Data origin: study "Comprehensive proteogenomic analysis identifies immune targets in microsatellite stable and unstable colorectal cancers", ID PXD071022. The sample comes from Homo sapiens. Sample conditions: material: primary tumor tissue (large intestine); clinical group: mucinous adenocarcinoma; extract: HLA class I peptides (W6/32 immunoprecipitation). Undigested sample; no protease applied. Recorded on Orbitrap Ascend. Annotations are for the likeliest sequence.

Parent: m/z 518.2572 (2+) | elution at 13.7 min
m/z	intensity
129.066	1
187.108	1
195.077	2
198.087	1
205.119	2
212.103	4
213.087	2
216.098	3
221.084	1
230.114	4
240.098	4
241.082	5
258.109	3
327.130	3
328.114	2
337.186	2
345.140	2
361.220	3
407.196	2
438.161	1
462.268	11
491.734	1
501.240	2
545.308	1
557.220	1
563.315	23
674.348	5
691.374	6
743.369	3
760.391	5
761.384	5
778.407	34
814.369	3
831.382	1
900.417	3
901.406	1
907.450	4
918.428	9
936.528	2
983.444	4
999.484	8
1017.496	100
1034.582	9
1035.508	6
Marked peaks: 205.12 = y2, 361.22 = y3, 462.27 = y4, 563.32 = y5, 691.37 = y6, 778.41 = y7, 907.45 = y8, 258.11 = b2, 345.14 = b3, 918.43 = b8, 187.11 = y2-H2O, 545.31 = y5-H2O, 674.35 = y6-NH3, 337.19 = y6-H2O 2+, 760.39 = y7-H2O, 761.38 = y7-NH3, 240.10 = b2-H2O, 241.08 = b2-NH3, 327.13 = b3-H2O, 328.11 = b3-NH3, 557.22 = b5-NH3, 814.37 = b7-NH3, 407.20 = b7-H2O 2+, 900.42 = b8-H2O, 901.41 = b8-NH3, 230.11 = a2, 1035.51 = p, 198.09 = internal SQ-H2O, 216.10 = internal SQ
Candidates, best first:
#1 QESQTTRSV: near certain
Mass error: +0.6 ppm | Source protein: Mucin-4 (MUC4, Q99102) | Location: 647-655 | Species: Homo sapiens | Residues the ladder does not order: none